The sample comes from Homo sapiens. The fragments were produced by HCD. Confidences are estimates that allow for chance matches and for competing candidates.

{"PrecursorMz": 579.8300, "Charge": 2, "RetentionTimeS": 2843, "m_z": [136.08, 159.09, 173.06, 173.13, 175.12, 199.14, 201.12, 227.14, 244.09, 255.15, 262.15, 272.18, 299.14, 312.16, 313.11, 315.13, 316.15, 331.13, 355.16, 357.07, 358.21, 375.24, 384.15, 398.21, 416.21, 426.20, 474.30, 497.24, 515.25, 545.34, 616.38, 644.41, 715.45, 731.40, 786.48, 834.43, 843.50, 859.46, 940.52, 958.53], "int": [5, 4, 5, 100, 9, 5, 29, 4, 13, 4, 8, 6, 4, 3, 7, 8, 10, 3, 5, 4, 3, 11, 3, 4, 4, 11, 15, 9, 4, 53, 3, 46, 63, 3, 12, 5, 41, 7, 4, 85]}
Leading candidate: SLDGAAVAVLSR (confident)
Precursor error: +4.3 ppm
Bond coverage: 10 of 11
Protein: Rho GTPase-activating protein 22 (ARHGAP22, Q7Z5H3)
Position in protein: 395-406
Measured neutral mass: 1157.645 Da
Order taken from the database: S1-L2
Assignments: int(DG) 173.06 | a2 173.13 | y1 175.12 | b2 201.12 | int(DGA) 244.09 | y2 262.15 | int(DGAA) 315.13 | b3 316.15 | b4-H2O 355.16 | y3-NH3 358.21 | y3 375.24 | b5-H2O 426.20 | y4 474.30 | b6-H2O 497.24 | b6 515.25 | y5 545.34 | y6 644.41 | y7 715.45 | y8 786.48 | y9 843.50 | y10-H2O 940.52 | y10 958.53